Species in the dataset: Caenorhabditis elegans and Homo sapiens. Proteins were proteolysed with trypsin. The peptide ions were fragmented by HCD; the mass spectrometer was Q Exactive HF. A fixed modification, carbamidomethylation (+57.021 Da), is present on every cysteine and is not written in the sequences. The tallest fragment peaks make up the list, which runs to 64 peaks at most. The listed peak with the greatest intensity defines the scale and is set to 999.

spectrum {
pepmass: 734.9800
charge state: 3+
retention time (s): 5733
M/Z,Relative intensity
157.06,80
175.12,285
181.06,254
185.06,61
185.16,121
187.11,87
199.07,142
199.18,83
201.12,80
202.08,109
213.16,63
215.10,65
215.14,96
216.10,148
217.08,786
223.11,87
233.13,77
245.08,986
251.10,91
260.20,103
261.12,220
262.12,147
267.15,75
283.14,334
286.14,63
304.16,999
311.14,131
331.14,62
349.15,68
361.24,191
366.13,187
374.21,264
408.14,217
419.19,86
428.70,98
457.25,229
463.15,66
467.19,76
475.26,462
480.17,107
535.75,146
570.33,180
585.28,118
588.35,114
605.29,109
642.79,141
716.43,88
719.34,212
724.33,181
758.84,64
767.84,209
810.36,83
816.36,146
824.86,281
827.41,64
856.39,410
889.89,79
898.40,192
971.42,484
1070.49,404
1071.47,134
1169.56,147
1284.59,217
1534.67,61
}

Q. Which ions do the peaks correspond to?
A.
- y1+ +R, 175.12
- y2+ +E, 304.16
- y3+ +D, 419.19
- y5+ +SV, 605.29
- y6+ +N, 719.34
- y7+ +H, 856.39
- y7++, 428.70
- y8+ +D, 971.42
- y9+ +V, 1070.49
- y9++, 535.75
- y10+ +V, 1169.56
- y10++, 585.28
- y11+ +D, 1284.59
- y11++, 642.79
- y12++ +Y, 724.33
- y13+ +S, 1534.67
- y13++, 767.84
- y14++ +N, 824.86
- y15++ +F, 898.40
- b2+ +DE, 245.08
- b3+ +Y, 408.14
- y13-H2O++, 758.84
- y14-NH3++, 816.36
- y15-NH3++, 889.89
- a2+, 217.08
- int. SV, 187.11
- int. NS, 202.08
- int. DV, 215.10
- int. SY-CO, 223.11
- int. SY, 251.10
- int. FN, 262.12
- int. YF-CO, 283.14
- int. YF, 311.14
- int. FNS-H2O, 331.14
- int. FNS, 349.15
- int. SYD, 366.13
- int. NSYD, 480.17

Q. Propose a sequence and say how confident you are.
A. DEYFNSYDVVDHNSVDER
Estimated probability: 99%
Runners-up: none